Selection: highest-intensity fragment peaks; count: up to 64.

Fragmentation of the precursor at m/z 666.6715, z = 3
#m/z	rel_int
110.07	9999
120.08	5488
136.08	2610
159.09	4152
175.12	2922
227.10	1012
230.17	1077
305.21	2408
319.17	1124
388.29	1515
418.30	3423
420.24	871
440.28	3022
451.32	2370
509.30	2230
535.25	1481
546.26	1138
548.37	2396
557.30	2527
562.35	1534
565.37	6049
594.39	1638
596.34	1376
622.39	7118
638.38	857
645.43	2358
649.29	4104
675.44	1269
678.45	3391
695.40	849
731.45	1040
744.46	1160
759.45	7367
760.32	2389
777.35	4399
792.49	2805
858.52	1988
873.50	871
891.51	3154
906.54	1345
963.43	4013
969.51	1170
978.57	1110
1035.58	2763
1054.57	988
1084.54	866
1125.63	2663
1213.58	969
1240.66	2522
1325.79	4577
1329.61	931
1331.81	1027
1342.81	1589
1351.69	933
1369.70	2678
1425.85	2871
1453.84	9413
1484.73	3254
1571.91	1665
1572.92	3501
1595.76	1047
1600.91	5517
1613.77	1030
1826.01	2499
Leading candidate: (tmtpro)-IFINNEWQNSESGR [very high]
Explained intensity: 31%
Cleavages seen: 11 of 13
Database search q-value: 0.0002
Taxon: Rattus norvegicus
Observed mass: 1996.993 Da
Residues whose order the peaks leave open: S10-E11, S12-G13
Interpreted peaks:
mz,ion
120.08,Imm-F
159.09,Imm-W
175.12,y1
305.21,cleaved tag
319.17,y3
418.30,b1
535.25,y5
565.37,b2
649.29,y6
678.45,b3
760.32,y7-17
777.35,y7
792.49,b4
906.54,b5
963.43,y8
1035.58,b6

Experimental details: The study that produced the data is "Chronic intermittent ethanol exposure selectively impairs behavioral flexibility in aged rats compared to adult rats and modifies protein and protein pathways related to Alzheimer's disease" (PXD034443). Material from Rattus norvegicus was analysed. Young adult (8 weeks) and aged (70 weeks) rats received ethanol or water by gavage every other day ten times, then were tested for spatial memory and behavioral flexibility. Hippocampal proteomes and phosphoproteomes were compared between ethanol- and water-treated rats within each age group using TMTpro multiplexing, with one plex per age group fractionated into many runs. Conditions of this sample: material: hippocampus; time: young adult (8 weeks old at start); tmt mix: ethanol gavage and water gavage rats; fraction: 7. Enzyme used for proteolysis: trypsin. Instrument used: Q Exactive HF.